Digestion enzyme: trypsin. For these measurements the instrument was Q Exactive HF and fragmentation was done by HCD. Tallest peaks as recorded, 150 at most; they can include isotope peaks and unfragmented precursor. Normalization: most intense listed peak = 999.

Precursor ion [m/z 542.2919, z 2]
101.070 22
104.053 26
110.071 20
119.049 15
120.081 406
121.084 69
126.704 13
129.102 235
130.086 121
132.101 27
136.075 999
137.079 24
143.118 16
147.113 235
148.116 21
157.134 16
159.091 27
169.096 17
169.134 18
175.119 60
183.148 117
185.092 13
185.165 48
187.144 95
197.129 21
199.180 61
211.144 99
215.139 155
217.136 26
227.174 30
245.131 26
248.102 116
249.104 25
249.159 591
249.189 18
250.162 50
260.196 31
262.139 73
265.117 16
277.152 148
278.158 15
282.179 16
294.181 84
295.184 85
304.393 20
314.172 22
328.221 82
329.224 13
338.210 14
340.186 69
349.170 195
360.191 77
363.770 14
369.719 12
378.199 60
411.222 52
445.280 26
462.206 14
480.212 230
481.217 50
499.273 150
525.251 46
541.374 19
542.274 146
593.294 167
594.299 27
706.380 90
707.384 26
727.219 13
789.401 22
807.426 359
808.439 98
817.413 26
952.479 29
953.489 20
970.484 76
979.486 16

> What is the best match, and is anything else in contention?
LYTLIM[Oxidation]ADK, probability 0.99

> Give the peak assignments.
104.053 Imm-M, 129.102 y1-18, 130.086 y1-17, 136.075 Imm-Y, 137.079 Imm-Y isotope, 147.113 y1, 148.116 y1 isotope, 187.144 int TL-28, 197.129 int TL-18, 199.180 int LI-28, 215.139 int TL, 227.174 int LI, 249.159 a2, 250.162 a2 isotope, 262.139 y2, 265.117 int YT, 277.152 b2, 278.158 b2 isotope, 328.221 int TLI, 329.224 int TLI isotope, 360.191 b3-18, 378.199 b3, 462.206 y4-18, 480.212 y4, 481.217 y4 isotope, 593.294 y5, 594.299 y5 isotope, 706.380 y6, 707.384 y6 isotope, 789.401 y7-18, 807.426 y7, 952.479 y8-18, 953.489 y8-18 isotope, 970.484 y8

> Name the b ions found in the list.
b2 and b3.

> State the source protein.
60S ribosomal protein L38 (PMIC02512_LOCUS3965, A0A7S2TF01, Prorocentrum micans), residues 73 to 81; number of other genes with the same peptide: 2.

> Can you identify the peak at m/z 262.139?
The ion y2 gives the peak at m/z 262.139; it corresponds to the last 2 residues (DK), charge 1+.